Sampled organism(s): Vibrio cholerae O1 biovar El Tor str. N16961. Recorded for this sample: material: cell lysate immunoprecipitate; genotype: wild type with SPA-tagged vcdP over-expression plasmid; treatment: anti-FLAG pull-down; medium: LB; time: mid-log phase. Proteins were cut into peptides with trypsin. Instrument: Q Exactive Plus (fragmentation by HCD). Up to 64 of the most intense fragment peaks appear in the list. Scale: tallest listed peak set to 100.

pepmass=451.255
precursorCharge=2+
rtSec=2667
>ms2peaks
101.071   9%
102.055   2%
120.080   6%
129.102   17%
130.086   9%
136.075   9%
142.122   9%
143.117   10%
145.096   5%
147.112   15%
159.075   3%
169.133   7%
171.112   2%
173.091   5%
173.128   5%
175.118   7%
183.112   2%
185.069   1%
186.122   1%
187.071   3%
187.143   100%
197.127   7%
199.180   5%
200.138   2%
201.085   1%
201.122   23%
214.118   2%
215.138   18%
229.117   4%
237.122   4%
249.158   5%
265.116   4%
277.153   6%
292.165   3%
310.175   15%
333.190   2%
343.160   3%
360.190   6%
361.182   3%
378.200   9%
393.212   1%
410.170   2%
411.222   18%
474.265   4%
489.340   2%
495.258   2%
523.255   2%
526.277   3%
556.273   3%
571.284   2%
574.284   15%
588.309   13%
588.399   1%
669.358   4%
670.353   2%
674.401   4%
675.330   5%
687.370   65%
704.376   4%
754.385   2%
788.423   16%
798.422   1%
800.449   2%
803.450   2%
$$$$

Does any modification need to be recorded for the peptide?
No, none.

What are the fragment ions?
y1 +K (147.112) | y2 +Y (310.175) | y3 +T (411.222) | y4 +Y (574.284) | y5 +I (687.370) | y6 +I (800.449) | b2 +TI (215.138) | y1-H2O (129.102) | y1-NH3 (130.086) | y2-H2O (292.165) | y3-H2O (393.212) | y4-H2O (556.273) | y5-H2O (669.358) | b2-H2O (197.127) | a2 (187.143) | int. YT-CO (237.122) | int. IY-CO (249.158) | int. YT (265.116) | int. IY (277.153) | int. IYT-H2O (360.190) | int. IYT (378.200) | imm Y (136.075)

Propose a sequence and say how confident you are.
  TIIYTYK, probability 0.99